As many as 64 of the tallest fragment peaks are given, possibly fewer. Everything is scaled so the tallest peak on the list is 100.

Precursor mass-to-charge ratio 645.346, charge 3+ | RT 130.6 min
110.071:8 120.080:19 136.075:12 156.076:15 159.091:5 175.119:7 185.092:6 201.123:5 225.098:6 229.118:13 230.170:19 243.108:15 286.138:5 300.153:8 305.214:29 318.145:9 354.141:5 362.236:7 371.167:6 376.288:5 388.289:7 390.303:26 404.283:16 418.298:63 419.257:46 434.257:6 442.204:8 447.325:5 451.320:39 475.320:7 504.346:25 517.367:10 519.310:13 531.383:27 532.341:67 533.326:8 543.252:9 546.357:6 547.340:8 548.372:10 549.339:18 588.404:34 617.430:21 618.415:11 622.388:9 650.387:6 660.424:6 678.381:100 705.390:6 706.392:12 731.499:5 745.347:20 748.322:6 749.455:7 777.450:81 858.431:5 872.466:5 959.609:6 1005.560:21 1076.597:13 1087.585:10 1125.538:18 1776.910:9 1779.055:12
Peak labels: y1 156.076, y2 243.108, y3 371.167, y4 442.204, y5 543.252, y7 745.347, y8 858.431, b1 418.298, b2 549.339, b3 678.381, b4 777.450, b6 1005.560, b7 1076.597, y2-18 225.098, y3-17 354.141, a1 390.303, a3 650.387, a4 749.455, int. EV-28 201.123, int. EV 229.118, int. IDA 300.153, immonium H 110.071, intact tag 305.214
Match: [TMTpro]-IMEVIDAITTTAQSH
Confidence: 0.99
Other contenders: n/a
Formula: C77[13C]7H141N19[15N]2O28S
Cleavages seen: 12 of 14
From protein: ATP-dependent 6-phosphofructokinase, liver type (Pfkl, P12382)
Protein positions: 185-199
Protein's organism: Mus musculus
Observed mass: 1933.016 Da
Cleavage: one end was not made by the enzyme
Residues whose order the peaks leave open: I5-D6

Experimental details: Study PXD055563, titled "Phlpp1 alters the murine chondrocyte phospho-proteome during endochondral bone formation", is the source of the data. Source organism: Mus musculus. Recorded for this sample: material: chondrocytes; extract: total protein (unenriched); fraction: 06. The digesting enzyme was trypsin. The experiment used Orbitrap Fusion Lumos as its mass spectrometer.